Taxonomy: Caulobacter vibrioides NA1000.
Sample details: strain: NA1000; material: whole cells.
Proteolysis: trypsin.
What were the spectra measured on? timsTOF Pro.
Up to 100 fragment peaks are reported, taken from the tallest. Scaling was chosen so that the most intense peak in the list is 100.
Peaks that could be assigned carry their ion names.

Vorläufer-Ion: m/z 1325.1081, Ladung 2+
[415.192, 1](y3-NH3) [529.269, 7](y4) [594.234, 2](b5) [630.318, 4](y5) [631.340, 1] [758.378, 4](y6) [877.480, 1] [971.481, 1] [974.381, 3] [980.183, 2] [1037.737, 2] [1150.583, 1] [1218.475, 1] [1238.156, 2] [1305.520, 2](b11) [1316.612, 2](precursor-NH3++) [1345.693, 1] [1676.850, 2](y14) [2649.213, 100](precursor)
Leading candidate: YDDTVDTYNFAPVNYIQTPQER
Probability: 0.90
Next best: none close
PTMs: none; Chemical formula: C118H169N29O41; Theoretical neutral mass: 2648.2031 Da; Mass error: -0.5 ppm; Explained intensity: 89%; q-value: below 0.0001; From protein: TonB-dependent receptor (CCNA_02910, A0A0H3CBS1); Position in protein: 291-312